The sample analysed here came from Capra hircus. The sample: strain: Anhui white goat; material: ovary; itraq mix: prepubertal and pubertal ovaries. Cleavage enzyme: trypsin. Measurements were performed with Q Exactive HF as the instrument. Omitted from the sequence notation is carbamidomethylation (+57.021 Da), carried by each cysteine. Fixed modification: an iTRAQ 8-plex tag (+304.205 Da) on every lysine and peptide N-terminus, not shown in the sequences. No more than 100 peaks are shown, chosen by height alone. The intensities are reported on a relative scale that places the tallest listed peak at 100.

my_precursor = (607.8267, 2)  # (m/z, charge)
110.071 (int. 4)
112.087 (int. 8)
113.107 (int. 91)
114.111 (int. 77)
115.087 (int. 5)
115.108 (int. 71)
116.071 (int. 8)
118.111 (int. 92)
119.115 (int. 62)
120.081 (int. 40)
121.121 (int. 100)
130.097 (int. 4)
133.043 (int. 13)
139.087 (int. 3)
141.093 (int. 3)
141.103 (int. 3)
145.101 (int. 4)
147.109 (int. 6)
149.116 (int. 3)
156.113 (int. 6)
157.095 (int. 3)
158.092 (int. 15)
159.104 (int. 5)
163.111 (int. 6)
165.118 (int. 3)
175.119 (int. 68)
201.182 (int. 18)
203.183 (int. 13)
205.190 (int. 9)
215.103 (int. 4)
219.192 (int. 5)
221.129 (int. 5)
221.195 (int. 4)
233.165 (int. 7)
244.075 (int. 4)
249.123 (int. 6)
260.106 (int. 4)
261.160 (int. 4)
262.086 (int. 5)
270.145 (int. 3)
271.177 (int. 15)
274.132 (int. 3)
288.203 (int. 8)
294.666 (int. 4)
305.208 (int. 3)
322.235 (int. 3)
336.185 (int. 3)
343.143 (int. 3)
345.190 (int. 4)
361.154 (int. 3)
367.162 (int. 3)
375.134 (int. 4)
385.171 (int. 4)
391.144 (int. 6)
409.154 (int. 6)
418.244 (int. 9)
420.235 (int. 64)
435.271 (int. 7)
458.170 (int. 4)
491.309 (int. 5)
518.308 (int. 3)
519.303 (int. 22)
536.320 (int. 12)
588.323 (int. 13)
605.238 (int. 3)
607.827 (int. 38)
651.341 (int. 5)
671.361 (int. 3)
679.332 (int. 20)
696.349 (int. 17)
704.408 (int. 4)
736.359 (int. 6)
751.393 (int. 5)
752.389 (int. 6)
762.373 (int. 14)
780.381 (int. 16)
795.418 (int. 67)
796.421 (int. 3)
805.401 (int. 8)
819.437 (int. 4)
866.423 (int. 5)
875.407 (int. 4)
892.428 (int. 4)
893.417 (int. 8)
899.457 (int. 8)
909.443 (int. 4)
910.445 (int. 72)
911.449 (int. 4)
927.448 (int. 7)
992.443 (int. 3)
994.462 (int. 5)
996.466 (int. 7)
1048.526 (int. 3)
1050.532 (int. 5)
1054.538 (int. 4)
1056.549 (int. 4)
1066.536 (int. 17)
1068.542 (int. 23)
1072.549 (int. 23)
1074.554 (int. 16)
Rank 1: DVCTFLR
How sure: near certain, 99%
Modified residues: only the fixed ones
Precursor error: -3.6 ppm
Explained intensity: 69%
Cleavages seen: 6 of 6
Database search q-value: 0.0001
Residues whose order the peaks leave open: none
Peak assignments:
112.09  immonium R-NH3
113.11  reporter ion
114.11  reporter ion
115.11  reporter ion
118.11  reporter ion
119.12  reporter ion
121.12  reporter ion
133.04  immonium C(cam)
158.09  y1-NH3
175.12  y1
221.13  int. TF-CO
233.17  int. FL-CO
244.08  int. CT-H2O
249.12  int. TF
260.11  int. VC
261.16  int. FL
262.09  int. CT
271.18  y2-NH3
288.20  y2
343.14  int. VCT-H2O
361.15  int. VCT
391.14  int. CTF-H2O
409.15  int. CTF
418.24  y3-NH3
420.24  b1
435.27  y3
491.31  a2
518.31  y4-H2O
519.30  b2
536.32  y4
607.83  p++
651.34  a3
679.33  b3
696.35  y5
752.39  a4
762.37  b4-H2O
780.38  b4
795.42  y6
796.42  y6 M+1
899.46  a5
909.44  b5-H2O
927.45  b5